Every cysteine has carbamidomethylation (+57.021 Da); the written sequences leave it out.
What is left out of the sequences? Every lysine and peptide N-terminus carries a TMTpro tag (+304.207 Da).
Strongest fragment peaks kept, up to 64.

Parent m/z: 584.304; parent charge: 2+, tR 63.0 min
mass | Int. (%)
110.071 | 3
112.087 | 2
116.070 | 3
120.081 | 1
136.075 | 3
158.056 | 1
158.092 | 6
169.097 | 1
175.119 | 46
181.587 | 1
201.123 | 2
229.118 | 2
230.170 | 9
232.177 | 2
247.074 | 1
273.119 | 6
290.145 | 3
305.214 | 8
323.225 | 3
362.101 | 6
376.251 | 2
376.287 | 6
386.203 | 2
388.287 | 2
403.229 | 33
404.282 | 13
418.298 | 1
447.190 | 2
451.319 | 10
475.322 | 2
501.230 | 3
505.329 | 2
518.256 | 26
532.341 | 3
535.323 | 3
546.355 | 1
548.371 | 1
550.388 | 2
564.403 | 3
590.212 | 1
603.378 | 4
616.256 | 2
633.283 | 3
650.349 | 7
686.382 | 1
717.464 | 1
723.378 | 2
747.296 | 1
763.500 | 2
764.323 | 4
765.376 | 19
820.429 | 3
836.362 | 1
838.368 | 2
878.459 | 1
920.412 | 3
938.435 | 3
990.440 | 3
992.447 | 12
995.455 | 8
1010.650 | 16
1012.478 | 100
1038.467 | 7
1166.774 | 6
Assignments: y1 at 175.119 | y2 at 290.145 | y3 at 403.229 | y4 at 518.256 | y5 at 633.283 | y6 at 764.323 | b1 at 404.282 | b2 at 535.323 | b3 at 650.349 | b4 at 765.376 | b5 at 878.459 | y1-NH3 at 158.092 | y2-NH3 at 273.119 | y3-NH3 at 386.203 | y4-NH3 at 501.230 | y5-NH3 at 616.256 | y6-NH3 at 747.296 | a1 at 376.287 | int DL-CO at 201.123 | int DL at 229.118 | int MD at 247.074 | int MDD at 362.101 | immonium R-NH3 at 112.087 | intact tag at 305.214
Putative peptide: VMDDLDR
Reliability: confident, 99%
Could also be: -
Share of listed intensity explained: 47%
Bonds covered: 6 of 6
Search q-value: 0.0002
Species: Mus musculus
Precursor neutral mass: 1166.593 Da

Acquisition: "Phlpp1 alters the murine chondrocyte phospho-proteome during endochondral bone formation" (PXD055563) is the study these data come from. The sample was prepared from Mus musculus. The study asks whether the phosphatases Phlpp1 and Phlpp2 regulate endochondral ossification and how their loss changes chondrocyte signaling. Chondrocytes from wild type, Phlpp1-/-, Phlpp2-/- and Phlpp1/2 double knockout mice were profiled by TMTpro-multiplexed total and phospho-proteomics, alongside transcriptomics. Digested with trypsin. Instrument: Orbitrap Fusion Lumos.